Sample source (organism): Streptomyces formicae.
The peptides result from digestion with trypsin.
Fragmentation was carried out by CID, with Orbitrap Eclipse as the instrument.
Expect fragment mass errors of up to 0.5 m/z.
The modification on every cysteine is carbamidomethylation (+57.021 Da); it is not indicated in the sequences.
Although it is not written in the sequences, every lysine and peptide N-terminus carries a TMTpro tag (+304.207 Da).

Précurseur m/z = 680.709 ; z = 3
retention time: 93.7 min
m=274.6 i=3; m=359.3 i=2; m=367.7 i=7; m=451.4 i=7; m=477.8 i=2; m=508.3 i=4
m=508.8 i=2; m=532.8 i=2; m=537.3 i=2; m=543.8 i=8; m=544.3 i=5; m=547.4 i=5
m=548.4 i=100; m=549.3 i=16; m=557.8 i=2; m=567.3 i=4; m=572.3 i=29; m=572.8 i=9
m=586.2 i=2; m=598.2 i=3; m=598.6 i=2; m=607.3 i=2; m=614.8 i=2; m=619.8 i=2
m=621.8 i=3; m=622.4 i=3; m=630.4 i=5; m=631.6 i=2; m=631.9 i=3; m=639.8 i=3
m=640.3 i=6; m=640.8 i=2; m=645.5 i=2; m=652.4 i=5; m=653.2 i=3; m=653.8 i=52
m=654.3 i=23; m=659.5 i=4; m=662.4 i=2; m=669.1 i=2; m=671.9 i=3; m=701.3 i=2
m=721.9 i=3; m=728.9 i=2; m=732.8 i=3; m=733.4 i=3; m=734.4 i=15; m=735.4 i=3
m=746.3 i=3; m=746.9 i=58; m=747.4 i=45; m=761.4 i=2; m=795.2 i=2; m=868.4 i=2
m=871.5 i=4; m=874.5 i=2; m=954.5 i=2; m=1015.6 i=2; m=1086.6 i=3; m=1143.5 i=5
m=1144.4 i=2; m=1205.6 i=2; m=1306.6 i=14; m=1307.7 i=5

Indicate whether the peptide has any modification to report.
No modification to report.

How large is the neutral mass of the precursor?
(m/z − 1.00728) × 3 = 2039.105 Da.

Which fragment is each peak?
* 548.4 = y2
* 746.9 = b10++
* 653.8 = b9++
* 572.3 = b8++
* 549.3 = y2 isotope
* 734.4 = y3
* 1306.6 = b9
* 543.8 = b7++
* 367.7 = y3++
* 451.4 = y1
* 1307.7 = b9 isotope
* 1143.5 = b8
* 508.3 = b6++
* 735.4 = y3 isotope
* 1086.6 = b7
* 954.5 = y5
* 868.4 = b5
* 1015.6 = b6
* 1144.4 = b8 isotope

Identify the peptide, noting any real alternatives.
GTYEIFAGYWPK
P(correct): 99%

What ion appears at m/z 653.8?
m/z 653.8 is due to b9++, that is, the first 9 residues (GTYEIFAGY), charge 2+.

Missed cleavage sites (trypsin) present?
The peptide contains none.

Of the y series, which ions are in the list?
y1, y2, y3 and y5.

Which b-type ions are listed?
b5, b6, b7, b8, b9 and b10.